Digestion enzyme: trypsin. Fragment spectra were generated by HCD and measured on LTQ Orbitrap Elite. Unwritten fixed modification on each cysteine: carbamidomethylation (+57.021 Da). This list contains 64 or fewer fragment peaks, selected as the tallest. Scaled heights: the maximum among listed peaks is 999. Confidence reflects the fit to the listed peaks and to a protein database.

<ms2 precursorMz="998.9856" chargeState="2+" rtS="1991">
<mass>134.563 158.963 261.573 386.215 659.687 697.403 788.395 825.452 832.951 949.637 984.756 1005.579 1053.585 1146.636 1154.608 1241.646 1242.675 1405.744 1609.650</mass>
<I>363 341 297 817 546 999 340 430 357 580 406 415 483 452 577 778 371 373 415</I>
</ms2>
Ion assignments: {"386.215": "y3 +PNR", "697.403": "y6 +PTL", "825.452": "y7 +Q", "1053.585": "y9 +EV", "1154.608": "y10 +T", "1241.646": "y11 +S"}
First choice: VDYQSYSTEVQPTLPNR
Conf.: 90%
Matched intensity: 44%
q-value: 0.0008
Observed mass: 1995.957 Da